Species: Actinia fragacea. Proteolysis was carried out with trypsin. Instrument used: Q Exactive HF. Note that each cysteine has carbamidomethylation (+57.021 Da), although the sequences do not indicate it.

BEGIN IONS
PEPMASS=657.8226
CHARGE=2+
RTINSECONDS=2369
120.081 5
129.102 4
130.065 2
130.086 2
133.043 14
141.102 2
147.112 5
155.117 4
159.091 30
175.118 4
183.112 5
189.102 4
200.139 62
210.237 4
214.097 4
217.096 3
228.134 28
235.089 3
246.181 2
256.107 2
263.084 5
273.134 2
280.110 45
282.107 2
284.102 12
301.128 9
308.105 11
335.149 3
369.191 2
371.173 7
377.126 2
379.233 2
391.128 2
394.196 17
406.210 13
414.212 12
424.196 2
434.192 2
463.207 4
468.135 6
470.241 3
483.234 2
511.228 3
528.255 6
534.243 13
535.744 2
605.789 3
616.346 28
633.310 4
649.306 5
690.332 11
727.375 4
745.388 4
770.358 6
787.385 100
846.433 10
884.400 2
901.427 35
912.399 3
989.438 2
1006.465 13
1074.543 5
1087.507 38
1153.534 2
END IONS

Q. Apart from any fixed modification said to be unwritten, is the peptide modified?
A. No modifications to list.

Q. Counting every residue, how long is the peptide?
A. 11 residues in total.

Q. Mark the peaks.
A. 133.043 is C(cam) immonium, 159.091 is W immonium, 175.118 is y1, 200.139 is a2, 228.134 is b2, 273.134 is int(WN-CO), 301.128 is int(WN), 335.149 is y2, 394.196 is y7++, 414.212 is b3, 463.207 is y3, 511.228 is b4-NH3, 528.255 is b4, 534.243 is y4, 535.744 is y9-NH3++, 633.310 is y5, 649.306 is p-NH3++, 690.332 is y6, 770.358 is y7-NH3, 787.385 is y7, 884.400 is y8-NH3, 901.427 is y8, 1087.507 is y9

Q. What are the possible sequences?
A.
1. NIWNPGVAQCR | confident

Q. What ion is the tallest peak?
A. The peak at m/z 787.385 is assigned to y7, which represents the last 7 residues (PGVAQCR), charge 1+.

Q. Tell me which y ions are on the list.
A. y1, y2, y3, y4, y5, y6, y7, y8 and y9.